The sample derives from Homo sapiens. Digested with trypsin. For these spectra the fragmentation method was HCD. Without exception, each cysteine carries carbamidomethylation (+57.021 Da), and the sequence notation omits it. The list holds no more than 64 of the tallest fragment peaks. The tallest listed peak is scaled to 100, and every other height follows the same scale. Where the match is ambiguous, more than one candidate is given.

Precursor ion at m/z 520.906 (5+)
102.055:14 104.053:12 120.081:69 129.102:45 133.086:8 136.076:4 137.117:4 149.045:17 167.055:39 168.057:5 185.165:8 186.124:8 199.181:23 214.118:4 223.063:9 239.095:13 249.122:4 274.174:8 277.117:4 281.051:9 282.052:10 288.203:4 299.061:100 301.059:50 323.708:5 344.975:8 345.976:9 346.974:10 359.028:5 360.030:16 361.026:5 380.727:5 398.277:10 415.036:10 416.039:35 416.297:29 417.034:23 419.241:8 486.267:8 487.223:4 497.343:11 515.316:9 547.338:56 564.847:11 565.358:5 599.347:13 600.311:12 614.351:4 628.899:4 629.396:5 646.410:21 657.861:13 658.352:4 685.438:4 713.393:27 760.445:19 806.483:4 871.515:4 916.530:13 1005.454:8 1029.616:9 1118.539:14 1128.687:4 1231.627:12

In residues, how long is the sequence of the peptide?
It contains 22 residues.

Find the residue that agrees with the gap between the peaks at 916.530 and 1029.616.
The observed gap, 113.086, agrees with the residue mass of leucine or isoleucine (L/I), 113.084.

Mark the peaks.
- 416.297: y3 +LRK
- 547.338: y4 +M
- 274.174: y4^2+
- 646.410: y5 +V
- 323.708: y5^2+
- 760.445: y6 +N
- 380.727: y6^2+
- 916.530: y8 +GV
- 1029.616: y9 +L
- 515.316: y9^2+
- 1128.687: y10 +V
- 564.847: y10^2+
- 628.899: y11^2+ +K
- 685.438: y12^2+ +L
- 599.347: b5
- 713.393: b6 +N
- 1118.539: b9 +FEE
- 1231.627: b10 +L
- 614.351: b16^3+
- 129.102: y1-H2O
- 199.181: a2
- 398.277: int. KVLG
- 486.267: int. IRSE
- 487.223: int. RSEN
- 102.055: imm(E)
- 104.053: imm(M)
- 120.081: imm(F)
- 629.396: y11^2+ 13C

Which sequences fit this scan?
IIRSENFEELLKVLGVNVMLRK (near certain, 99%)

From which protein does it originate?
Cellular retinoic acid-binding protein 2 (CRABP2, P29373), residues 10 to 31.

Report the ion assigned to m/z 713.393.
At m/z 713.393 the ion is b6, which denotes the first 6 residues (IIRSEN), charge 1+.